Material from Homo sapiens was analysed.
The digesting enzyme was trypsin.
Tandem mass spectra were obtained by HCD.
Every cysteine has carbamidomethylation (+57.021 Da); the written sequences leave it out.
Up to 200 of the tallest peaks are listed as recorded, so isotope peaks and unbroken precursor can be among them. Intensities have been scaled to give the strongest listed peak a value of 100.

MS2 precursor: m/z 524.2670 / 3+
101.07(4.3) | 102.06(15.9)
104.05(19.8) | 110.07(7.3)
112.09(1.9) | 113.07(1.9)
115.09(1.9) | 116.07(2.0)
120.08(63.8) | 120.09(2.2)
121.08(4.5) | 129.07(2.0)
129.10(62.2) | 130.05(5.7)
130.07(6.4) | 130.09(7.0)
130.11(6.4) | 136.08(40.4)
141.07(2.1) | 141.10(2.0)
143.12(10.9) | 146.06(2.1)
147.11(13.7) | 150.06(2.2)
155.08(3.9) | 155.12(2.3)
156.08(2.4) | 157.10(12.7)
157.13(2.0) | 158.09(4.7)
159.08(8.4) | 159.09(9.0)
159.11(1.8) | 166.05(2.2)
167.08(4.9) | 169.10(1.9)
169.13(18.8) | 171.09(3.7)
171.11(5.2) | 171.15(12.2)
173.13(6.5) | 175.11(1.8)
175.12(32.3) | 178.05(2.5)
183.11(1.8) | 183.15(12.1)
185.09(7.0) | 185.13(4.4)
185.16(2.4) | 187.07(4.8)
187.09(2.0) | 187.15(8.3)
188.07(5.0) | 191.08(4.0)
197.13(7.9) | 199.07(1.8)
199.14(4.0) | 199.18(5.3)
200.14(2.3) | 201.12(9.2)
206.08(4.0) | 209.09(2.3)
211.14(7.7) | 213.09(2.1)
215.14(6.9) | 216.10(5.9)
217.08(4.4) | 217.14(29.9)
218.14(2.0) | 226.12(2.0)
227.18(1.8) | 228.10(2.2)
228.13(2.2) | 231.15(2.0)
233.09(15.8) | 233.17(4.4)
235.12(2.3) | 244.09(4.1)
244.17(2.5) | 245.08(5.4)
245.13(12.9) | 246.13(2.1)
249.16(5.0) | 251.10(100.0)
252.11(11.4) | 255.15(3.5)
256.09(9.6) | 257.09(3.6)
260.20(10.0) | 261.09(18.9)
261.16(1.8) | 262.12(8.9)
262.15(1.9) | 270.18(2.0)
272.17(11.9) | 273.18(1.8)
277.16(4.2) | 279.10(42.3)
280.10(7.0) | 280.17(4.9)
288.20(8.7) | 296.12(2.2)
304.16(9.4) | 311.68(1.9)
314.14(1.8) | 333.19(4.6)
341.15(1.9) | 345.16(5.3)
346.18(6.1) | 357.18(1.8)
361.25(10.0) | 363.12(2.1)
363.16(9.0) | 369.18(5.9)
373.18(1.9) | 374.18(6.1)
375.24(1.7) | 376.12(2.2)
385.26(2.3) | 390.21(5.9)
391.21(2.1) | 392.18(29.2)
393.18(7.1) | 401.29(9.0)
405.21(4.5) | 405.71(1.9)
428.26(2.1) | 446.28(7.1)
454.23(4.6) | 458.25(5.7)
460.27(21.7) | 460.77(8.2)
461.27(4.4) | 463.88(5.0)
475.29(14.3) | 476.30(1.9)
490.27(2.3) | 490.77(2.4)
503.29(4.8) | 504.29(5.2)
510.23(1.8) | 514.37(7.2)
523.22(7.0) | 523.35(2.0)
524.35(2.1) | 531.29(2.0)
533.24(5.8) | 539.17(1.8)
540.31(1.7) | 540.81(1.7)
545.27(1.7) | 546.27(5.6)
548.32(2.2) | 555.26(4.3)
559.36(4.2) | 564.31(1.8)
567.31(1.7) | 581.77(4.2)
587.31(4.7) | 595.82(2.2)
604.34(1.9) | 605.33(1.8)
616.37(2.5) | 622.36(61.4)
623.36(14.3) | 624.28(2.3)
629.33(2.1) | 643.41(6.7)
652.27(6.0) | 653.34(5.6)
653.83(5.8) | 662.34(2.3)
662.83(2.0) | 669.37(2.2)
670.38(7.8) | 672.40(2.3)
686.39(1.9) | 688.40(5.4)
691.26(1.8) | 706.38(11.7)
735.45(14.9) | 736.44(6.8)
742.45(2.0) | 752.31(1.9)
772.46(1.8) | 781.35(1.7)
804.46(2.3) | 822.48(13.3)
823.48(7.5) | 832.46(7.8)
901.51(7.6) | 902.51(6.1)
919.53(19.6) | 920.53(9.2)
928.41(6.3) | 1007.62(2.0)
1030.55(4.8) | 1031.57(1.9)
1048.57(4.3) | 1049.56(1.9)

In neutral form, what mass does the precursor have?
With 1.00728 as the proton mass, (m/z − 1.00728) × 3 = 1569.779 Da.

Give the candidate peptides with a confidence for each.
DYIMEPSIFNTLK (99%)

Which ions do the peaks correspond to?
147.11  y1
260.20  y2
361.25  y3
475.29  y4
622.36  y5
311.68  y5^2
735.45  y6
822.48  y7
919.53  y8
460.27  y8^2
1048.57  y9
279.10  b2
392.18  b3
652.27  b5
129.10  y1-H2O
130.09  y1-NH3
604.34  y5-H2O
605.33  y5-NH3
804.46  y7-H2O
901.51  y8-H2O
1030.55  y9-H2O
261.09  b2-H2O
374.18  b3-H2O
251.10  a2
624.28  a5
157.10  internal-PS-CO
167.08  internal-PS-H2O
173.13  internal-SI-CO
183.11  internal-SI-H2O
185.09  internal-PS
187.15  internal-TL-CO
197.13  internal-TL-H2O
201.12  internal-SI
215.14  internal-TL
216.10  internal-NT
217.14  internal-IM-CO
233.17  internal-IF-CO
245.13  internal-IM
249.16  internal-YI-CO
261.16  internal-IF
262.12  internal-FN
277.16  internal-YI
296.12  internal-EPS-H2O
314.14  internal-EPS
102.06  Imm-E
104.05  Imm-M
120.08  Imm-F
136.08  Imm-Y
121.08  Imm-F 13C
218.14  internal-IM-CO 13C
252.11  a2 13C
280.10  b2 13C
393.18  b3 13C
460.77  y8^2 13C
461.27  y8^2 13C2
623.36  y5 13C
823.48  y7 13C
920.53  y8 13C
1031.57  y9-H2O 13C

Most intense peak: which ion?
m/z 251.10 is assigned as a2, that is, the first 2 residues (DY), charge 1+, minus CO.

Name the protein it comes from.
Negative elongation factor C/D (NELFCD, Q8IXH7), residues 55 to 67.

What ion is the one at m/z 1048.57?
The peak at m/z 1048.57 is assigned to y9, which represents the last 9 residues (EPSIFNTLK), charge 1+.

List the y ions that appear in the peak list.
y1, y2, y3, y4, y5, y6, y7, y8 and y9.